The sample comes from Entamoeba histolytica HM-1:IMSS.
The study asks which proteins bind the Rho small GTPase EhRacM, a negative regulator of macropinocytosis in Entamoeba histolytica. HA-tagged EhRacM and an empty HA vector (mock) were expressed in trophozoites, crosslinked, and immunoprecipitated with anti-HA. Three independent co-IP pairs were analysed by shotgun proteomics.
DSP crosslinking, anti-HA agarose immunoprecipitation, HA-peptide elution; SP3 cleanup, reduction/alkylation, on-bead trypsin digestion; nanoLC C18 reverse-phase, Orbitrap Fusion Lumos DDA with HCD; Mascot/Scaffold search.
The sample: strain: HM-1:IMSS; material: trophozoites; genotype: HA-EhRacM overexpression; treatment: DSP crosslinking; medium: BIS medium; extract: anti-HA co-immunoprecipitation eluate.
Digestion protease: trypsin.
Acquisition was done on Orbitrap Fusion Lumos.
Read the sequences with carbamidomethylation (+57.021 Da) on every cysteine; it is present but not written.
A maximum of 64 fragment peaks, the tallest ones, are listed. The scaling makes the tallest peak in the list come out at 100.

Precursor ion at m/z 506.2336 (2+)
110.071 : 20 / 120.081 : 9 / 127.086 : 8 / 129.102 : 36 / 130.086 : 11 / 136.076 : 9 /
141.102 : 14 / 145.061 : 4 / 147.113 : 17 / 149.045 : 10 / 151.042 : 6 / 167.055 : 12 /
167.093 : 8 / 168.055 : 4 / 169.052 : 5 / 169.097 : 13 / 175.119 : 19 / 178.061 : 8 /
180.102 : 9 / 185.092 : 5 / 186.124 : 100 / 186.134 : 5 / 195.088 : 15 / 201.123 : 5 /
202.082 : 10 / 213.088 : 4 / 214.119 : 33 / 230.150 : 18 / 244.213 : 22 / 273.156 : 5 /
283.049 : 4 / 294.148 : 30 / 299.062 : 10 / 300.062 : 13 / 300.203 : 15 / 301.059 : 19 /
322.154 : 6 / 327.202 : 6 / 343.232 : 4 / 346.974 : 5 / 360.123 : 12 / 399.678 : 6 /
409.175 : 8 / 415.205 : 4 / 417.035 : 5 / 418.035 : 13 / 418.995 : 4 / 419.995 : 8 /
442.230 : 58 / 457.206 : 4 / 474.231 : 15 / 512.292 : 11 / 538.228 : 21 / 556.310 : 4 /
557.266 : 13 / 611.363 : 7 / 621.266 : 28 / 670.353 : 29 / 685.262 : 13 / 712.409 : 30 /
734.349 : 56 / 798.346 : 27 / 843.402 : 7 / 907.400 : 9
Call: NVLM[+15.9949]SEM[+15.9949]R
Conf.: 99%
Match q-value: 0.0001
Protein match: Rho guanine nucleotide exchange factor, putative (EHI_099690, C4M6H2)
Residues: 120-127
Labelled peaks: 175.119 -> y1 +R, 322.154 -> y2 +M[+15.9949], 538.228 -> y4 +SE, 685.262 -> y5 +M[+15.9949], 798.346 -> y6 +L, 399.678 -> y6^2+, 214.119 -> b2 +NV, 327.202 -> b3 +L, 474.231 -> b4 +M[+15.9949], 621.266 -> y5-64, 734.349 -> y6-64, 457.206 -> b4-17, 186.124 -> a2
Apparently also in the isolation window: SGGVTVSHLR (2+), giving 145.061 -> b2, 202.082 -> b3, 512.292 -> y4, 611.363 -> y5, 712.409 -> y6